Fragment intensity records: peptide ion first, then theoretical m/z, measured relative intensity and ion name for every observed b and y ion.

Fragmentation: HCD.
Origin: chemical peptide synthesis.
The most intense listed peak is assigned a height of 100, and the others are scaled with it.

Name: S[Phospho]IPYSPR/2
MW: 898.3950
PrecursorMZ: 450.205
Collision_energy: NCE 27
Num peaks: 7
175.119 1 y1
272.172 1 y2
281.090 1 b2
310.164 100 y5²⁺
359.204 9 y3
522.267 12 y4
619.320 60 y5

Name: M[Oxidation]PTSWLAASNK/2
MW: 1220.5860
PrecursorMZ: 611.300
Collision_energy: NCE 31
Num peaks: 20
147.113 18 y1
245.095 80 b2
261.156 29 y2
346.143 12 b3
348.188 47 y3
395.216 3 y7²⁺
419.225 56 y4
433.175 6 b4
490.262 100 y5
537.783 28 y10²⁺
603.346 73 y6
619.254 4 b5
732.339 9 b6
789.425 46 y7
803.376 6 b7
874.413 3 b8
876.457 72 y8
961.445 1 b9
977.505 56 y9
1074.558 34 y10

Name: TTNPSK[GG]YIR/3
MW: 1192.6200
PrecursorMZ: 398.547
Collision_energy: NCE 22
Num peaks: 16
175.119 6 y1
203.103 26 b2
226.137 1 y3²⁺
288.203 11 y2
317.146 4 b3
347.206 7 y4²⁺
372.188 1 b6²⁺
390.722 6 y5²⁺
439.248 100 y6²⁺
451.266 36 y3
496.270 44 y7²⁺
501.230 2 b5
546.793 12 y8²⁺
693.404 7 y4
780.436 7 y5
877.489 9 y6

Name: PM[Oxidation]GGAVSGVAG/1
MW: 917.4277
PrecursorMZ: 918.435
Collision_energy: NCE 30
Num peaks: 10
245.095 57 b2
302.117 18 b3
359.138 29 b4
390.198 8 y5
430.175 100 b5
529.244 99 b6
616.276 23 b7
673.297 27 b8
772.366 41 b9
843.403 21 b10

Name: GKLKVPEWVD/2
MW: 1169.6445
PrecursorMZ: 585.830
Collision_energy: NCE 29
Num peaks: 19
134.045 5 y1
186.124 35 b2
233.113 54 y2
299.208 10 b3
376.737 6 b7²⁺
419.193 11 y3
427.303 13 b4
469.777 88 b8²⁺
493.271 4 y8²⁺
519.311 75 b9²⁺
526.371 53 b5
557.319 5 y9²⁺
645.288 39 y5
744.356 8 y6
752.466 30 b7
872.451 10 y7
938.546 100 b8
985.535 23 y8
1037.614 3 b9

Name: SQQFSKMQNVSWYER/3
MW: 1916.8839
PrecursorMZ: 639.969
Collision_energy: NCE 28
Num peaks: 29
175.119 10 y1
216.098 70 b2
304.162 5 y2
344.156 18 b3
370.672 2 y5²⁺
467.225 22 y3
483.229 4 b8²⁺
491.225 5 b4
540.251 7 b9²⁺
541.257 2 y8²⁺
578.257 2 b5
589.785 5 b10²⁺
633.301 2 b11²⁺
653.304 29 y4
670.824 11 y10²⁺
706.352 3 b6
714.340 26 y11²⁺
740.336 100 y5
787.875 43 y12²⁺
837.392 4 b7
839.405 16 y6
851.904 51 y13²⁺
953.448 17 y7
965.451 4 b8
1079.494 4 b9
1081.506 12 y8
1178.562 1 b10
1212.547 10 y9
1427.674 2 y11

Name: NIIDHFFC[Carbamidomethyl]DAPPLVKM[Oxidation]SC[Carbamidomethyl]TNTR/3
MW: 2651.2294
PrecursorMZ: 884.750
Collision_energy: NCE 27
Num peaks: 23
175.119 2 y1
228.134 3 b2
491.257 2 y4
556.763 2 y9²⁺
581.753 2 b9²⁺
593.304 2 b5
651.288 2 y5
665.798 3 b11²⁺
710.358 10 y12²⁺
738.320 3 y6
740.373 3 b6
745.876 5 y13²⁺
820.401 2 b14²⁺
884.448 100 b15²⁺
887.441 2 b7
956.939 4 y16²⁺
1013.450 4 y8
1030.474 3 y17²⁺
1156.516 3 y19²⁺
1162.499 5 b9
1213.058 3 y20²⁺
1233.536 8 b10
1322.656 3 y11

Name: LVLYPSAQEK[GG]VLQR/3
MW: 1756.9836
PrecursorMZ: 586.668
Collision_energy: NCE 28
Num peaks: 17
175.119 3 y1
213.160 23 b2
303.178 3 y2
326.244 7 b3
416.262 3 y3
515.330 3 y4
543.307 2 y8²⁺
635.349 100 y10²⁺
716.881 26 y11²⁺
757.468 3 y5
773.423 13 y12²⁺
822.957 2 y13²⁺
886.510 4 y6
1014.569 3 y7
1085.606 3 y8
1172.638 3 y9
1269.691 7 y10

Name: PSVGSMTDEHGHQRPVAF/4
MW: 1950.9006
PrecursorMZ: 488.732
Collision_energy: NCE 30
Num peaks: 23
166.086 88 y1
185.092 28 b2
237.123 14 y2
284.160 5 b3
341.182 8 b4
428.214 29 b5
433.245 9 y4
455.195 4 b13³⁺
456.246 5 y8²⁺
465.225 8 y12³⁺
524.775 25 y9²⁺
559.254 5 b6
572.602 16 b16³⁺
589.297 17 y10²⁺
596.281 21 b17³⁺
646.810 64 y11²⁺
697.334 100 y12²⁺
717.404 11 y6
762.854 10 y13²⁺
806.370 7 y14²⁺
834.881 35 y15²⁺
854.463 9 y7
911.485 17 y8

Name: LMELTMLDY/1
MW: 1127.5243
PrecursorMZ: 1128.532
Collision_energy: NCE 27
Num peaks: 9
182.081 7 y1
245.132 53 b2
297.108 19 y2
374.174 100 b3
410.192 10 y3
487.258 30 b4
541.233 13 y4
719.347 44 b6
832.431 11 b7

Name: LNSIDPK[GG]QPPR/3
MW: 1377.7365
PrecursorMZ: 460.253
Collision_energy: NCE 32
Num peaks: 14
175.119 20 y1
185.116 4 y3²⁺
228.134 23 b2
272.172 10 y2
315.166 16 b3
369.224 96 y3
418.741 100 y6²⁺
476.254 10 y7²⁺
497.283 48 y4
543.277 7 b5
576.312 3 y9²⁺
739.421 12 y5
836.474 43 y6
951.501 21 y7

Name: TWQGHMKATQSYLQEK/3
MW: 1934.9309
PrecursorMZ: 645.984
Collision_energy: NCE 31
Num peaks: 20
147.113 26 y1
276.155 22 y2
288.134 78 b2
404.214 17 y3
416.193 4 b3
517.298 22 y4
598.320 13 y10²⁺
610.273 13 b5
663.840 9 y11²⁺
680.361 17 y5
732.369 35 y12²⁺
760.880 100 y13²⁺
767.393 61 y6
824.909 100 y14²⁺
895.452 22 y7
917.949 17 y15²⁺
996.500 22 y8
1067.537 26 y9
1195.632 17 y10
1326.672 4 y11

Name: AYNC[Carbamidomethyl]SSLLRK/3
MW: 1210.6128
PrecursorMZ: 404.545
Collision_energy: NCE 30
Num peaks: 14
147.113 22 y1
235.108 16 b2
303.214 13 y2
308.711 3 y5²⁺
352.227 8 y6²⁺
416.298 25 y3
432.242 41 y7²⁺
489.263 74 y8²⁺
529.382 20 y4
570.795 29 y9²⁺
616.414 48 y5
703.446 100 y6
863.477 32 y7
977.520 5 y8